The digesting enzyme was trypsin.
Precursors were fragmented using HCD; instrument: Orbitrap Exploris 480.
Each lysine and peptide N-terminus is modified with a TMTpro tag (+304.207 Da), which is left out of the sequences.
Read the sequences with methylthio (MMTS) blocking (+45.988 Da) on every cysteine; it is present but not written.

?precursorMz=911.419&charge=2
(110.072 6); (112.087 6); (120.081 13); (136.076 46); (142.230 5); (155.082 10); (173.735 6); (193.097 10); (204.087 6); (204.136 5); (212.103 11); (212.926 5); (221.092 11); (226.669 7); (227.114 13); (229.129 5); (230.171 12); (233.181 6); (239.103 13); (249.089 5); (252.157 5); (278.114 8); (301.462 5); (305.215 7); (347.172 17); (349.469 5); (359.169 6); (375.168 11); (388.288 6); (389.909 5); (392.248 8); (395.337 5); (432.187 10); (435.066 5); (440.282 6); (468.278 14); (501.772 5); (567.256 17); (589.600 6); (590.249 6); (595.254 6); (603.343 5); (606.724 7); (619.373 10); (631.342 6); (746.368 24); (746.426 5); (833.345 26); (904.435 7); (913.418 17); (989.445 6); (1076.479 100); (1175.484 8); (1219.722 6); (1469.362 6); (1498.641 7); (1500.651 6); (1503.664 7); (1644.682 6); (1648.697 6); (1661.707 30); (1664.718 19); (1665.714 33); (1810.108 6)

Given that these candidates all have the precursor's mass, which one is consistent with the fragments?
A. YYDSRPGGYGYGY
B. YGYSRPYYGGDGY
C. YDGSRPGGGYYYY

A. Matches (b and y ions) = 7 for A, 2 for B and 1 for C.

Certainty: 0.99
Peak labels: R-NH3 immonium (112.087), Y immonium (136.076), int. PGG (212.103), y2-H2O (221.092), y2 (239.103), int. GGY (278.114), whole tag (305.215), int. DSR (359.169), int. PGGY (375.168), int. PGGYG (432.187), a1 (440.282), b1 (468.278), int. PGGYGY (595.254), a2 (603.343), b2 (631.342), b3 (746.368), y8 (833.345), y9 (989.445), y10 (1076.479)